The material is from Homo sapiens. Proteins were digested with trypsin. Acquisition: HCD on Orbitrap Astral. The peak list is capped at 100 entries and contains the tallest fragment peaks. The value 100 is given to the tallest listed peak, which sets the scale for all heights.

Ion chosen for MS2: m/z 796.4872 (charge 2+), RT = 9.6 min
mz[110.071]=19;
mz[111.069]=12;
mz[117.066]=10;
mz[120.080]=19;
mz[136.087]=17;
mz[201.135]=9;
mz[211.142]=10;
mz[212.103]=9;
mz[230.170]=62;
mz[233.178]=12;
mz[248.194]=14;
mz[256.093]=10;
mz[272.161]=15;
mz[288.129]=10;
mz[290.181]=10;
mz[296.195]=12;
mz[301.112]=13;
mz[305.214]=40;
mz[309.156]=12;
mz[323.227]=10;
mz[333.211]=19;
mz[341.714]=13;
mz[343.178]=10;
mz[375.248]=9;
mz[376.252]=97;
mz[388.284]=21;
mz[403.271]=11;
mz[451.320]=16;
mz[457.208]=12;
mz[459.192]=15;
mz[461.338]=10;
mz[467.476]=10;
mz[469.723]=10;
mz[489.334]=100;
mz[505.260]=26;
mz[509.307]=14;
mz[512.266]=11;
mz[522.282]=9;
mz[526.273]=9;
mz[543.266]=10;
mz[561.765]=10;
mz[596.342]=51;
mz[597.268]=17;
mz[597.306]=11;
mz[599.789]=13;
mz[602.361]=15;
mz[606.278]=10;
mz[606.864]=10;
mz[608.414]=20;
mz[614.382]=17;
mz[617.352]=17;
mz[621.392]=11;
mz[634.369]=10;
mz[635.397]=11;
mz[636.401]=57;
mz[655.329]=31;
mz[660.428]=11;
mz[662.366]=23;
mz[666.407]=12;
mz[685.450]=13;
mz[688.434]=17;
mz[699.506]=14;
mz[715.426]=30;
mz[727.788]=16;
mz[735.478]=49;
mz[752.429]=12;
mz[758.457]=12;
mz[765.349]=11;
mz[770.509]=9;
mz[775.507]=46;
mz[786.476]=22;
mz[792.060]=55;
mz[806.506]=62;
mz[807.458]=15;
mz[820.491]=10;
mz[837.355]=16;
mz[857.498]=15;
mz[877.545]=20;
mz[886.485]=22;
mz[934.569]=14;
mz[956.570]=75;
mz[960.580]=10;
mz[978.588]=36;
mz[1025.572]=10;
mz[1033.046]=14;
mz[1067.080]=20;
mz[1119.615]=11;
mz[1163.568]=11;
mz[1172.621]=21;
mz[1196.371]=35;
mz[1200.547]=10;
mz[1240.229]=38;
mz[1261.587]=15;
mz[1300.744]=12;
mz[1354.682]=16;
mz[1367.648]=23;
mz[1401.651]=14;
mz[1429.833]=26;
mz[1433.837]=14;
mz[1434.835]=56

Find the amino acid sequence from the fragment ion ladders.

The precursor at m/z 796.4872 with charge 2+ has a neutral mass of 1590.960 Da.

y series, reading in from the C-terminus, initial value water plus a proton (19.018):
y1 451.320: +432.302 = K(+304.21)
y2 614.382: +163.062 = Y
y3 715.426: +101.044 = T
y4 786.476: +71.050 = A
y5 857.498: +71.022 = A
y6 956.570: +99.072 = V
Gap between the last y ion and the whole peptide (MH+): 635.40 = a gap, left open

b-ion series, N-terminus onward, starting at 1.007 (a proton):
b1 376.252: +375.245 = A with the terminal +304.21
b2 489.334: +113.082 = L/I
b3 636.401: +147.067 = F
b4 735.478: +99.077 = V
b5 806.506: +71.028 = A
b6 877.545: +71.039 = A
b7 978.588: +101.043 = T
Subtract the last b ion from the whole peptide (MH+, less water): 595.37 = possibly K(+304.21) + Y

The peptide comes out as [TMTpro]-ALFVAATYK[TMTpro], calculated mass 1590.963 Da. Telling L from I takes more than these masses.

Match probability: 0.99
Assigned peaks:
ion	m/z
immonium F	120.08
cleaved tag	305.21
b1	376.25
y1	451.32
a2	461.34
b2	489.33
a3	608.41
y2	614.38
b3	636.40
y3	715.43
b4	735.48
y4	786.48
b5	806.51
y5	857.50
b6	877.55
y6	956.57
b7-18	960.58
b7	978.59